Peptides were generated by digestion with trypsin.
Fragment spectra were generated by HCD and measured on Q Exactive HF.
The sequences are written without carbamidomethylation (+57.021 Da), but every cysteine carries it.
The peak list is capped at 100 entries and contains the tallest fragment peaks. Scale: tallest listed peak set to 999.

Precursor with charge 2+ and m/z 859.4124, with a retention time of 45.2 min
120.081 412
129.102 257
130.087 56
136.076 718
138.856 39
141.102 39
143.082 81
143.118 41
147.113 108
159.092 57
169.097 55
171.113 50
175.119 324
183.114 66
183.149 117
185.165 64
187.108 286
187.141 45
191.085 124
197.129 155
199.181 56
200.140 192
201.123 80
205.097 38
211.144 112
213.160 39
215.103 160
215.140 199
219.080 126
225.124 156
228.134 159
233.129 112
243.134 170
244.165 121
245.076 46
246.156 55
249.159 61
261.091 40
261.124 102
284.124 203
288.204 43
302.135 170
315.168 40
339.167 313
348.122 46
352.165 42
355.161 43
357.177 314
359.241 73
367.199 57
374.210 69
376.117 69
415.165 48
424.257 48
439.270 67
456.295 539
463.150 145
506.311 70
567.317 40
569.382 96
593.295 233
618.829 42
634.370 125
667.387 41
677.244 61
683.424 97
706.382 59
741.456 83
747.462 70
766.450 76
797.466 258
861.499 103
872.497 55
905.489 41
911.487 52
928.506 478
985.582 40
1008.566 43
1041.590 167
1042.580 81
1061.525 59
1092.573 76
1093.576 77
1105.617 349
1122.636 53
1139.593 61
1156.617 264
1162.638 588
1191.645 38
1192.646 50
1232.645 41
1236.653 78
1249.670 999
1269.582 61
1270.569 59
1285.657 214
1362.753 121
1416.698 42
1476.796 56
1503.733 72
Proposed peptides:
#1 DVSMEDIMNNLPALR, 99%
Modifications: none
Molecular formula: C71H120N20O25S2
Intensity explained: 31%
Bonds covered: 13 of 14
Measured neutral mass: 1716.810 Da
Fragment assignments: 175.119: y1+, 187.108: a2+, 215.103: b2+, 284.124: b3-H2O+, 288.204: y2+, 302.135: b3+, 348.122: int(SME), 359.241: y3+, 376.117: int(MED), 415.165: b4-H2O+, 439.270: y4-NH3+, 456.295: y4+, 463.150: int(SMED), 569.382: y5+, 677.244: b6+, 683.424: y6+, 797.466: y7+, 911.487: y8-NH3+, 928.506: y8+, 1041.590: y9+, 1139.593: y10-NH3+, 1156.617: y10+, 1285.657: y11+, 1416.698: y12+, 1503.733: y13+
Looks chimeric with: ELNISGPFNIQFLAR (2+, m/z 859.96): 243.134: b2+, 246.156: y2+, 357.177: b3+, 506.311: y4+, 634.370: y5+, 861.499: y7+, 1008.566: y8+, 1105.617: y9+, 1162.638: y10+, 1249.670: y11+, 1362.753: y12+, 1476.796: y13+